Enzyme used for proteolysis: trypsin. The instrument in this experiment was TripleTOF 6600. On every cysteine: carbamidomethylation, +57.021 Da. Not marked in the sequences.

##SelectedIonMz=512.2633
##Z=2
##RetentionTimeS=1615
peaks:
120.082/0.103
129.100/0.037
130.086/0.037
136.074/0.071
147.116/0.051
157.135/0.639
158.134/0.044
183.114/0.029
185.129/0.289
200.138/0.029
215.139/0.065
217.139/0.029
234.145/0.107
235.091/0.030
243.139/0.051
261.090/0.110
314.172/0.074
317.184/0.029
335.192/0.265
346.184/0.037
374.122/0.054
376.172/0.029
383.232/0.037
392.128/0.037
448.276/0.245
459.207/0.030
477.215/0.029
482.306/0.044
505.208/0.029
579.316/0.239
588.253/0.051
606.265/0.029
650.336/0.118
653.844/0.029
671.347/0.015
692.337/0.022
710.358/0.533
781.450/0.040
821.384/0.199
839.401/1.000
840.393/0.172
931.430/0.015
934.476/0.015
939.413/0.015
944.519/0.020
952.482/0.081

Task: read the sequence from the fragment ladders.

In neutral form, the 2+ precursor at m/z 512.2633 has a mass of 1022.512 Da.

y series, C-terminal end first, starting from the mass of water plus a proton (19.018):
y2 234.145: +215.127 = a mass that would fit K + S
y3 335.192: +101.047 = T
y4 448.276: +113.084 = L/I
y5 579.316: +131.040 = M
y6 710.358: +131.042 = M
y7 839.401: +129.043 = E
y8 952.482: +113.081 = L/I
Delta mass, final y ion to intact peptide (MH+): 71.04 = A

b ions: N-terminus first, starting mass one proton (1.007):
b2 185.129: +184.122 = a mass that would fit A + L/I
b3 314.172: +129.043 = E

Sequence with mass gaps: ALEMMLT{215.127}. Each L may be isoleucine.

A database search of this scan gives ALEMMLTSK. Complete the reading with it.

215.127 Da is SK, whose residues add up to 215.127.
Peptide mass: 1022.514 Da (calculated).

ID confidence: very strong, 99%
Peak annotations:
| m/z | ion |
|---|---|
| 234.145 | y(2) |
| 335.192 | y(3) |
| 448.276 | y(4) |
| 579.316 | y(5) |
| 710.358 | y(6) |
| 839.401 | y(7) |
| 952.482 | y(8) |
| 185.129 | b(2) |
| 314.172 | b(3) |
| 130.086 | y(1)-NH3 |
| 317.184 | y(3)-H2O |
| 821.384 | y(7)-H2O |
| 934.476 | y(8)-H2O |
| 157.135 | a(2) |
| 215.139 | LT internal |
| 261.090 | EM internal |
| 374.122 | EMM-H2O internal |
| 376.172 | MML internal |
| 392.128 | EMM internal |